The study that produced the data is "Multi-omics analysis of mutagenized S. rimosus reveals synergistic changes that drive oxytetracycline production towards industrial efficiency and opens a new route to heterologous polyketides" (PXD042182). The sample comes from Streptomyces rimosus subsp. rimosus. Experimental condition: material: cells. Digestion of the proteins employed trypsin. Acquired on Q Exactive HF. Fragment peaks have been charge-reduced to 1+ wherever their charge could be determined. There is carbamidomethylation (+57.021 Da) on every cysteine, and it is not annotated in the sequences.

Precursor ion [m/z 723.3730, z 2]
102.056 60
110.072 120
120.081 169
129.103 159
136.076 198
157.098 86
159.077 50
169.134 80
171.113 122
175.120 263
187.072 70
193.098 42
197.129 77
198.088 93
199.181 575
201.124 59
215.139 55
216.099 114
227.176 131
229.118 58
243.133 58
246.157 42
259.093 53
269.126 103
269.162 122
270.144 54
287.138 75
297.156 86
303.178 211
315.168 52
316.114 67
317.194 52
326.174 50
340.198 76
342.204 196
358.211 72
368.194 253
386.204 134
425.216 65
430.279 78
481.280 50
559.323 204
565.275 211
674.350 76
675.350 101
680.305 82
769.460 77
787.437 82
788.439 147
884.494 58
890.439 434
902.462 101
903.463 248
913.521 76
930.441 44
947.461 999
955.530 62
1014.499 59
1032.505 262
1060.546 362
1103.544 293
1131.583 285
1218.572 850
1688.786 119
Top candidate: GGTVAIGPLDFDAGR
ID confidence: almost certain
Modifications: none
Formula: C63H100N18O21
Calculated mass: 1444.7310 Da
Precursor mass error: +0.3 ppm
Matched intensity: 41%
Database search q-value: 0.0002
Species: Streptomyces rimosus
Observed mass: 1444.731 Da
Order taken from the database: G1-T3, P8-L9, F11-D12, A13-G14
Matched peaks: imm F at 120.08, y1 at 175.12, b3-H2O at 198.09, b3 at 216.10, b4-H2O at 297.16, y3 at 303.18, b4 at 315.17, internal-PLD at 326.17, a5 at 358.21, b5-H2O at 368.19, b5 at 386.20, b6-H2O at 481.28, y5 at 565.28, y6 at 680.31, y8 at 890.44, y9-NH3 at 930.44, y9 at 947.46, y10 at 1060.55, y11 at 1131.58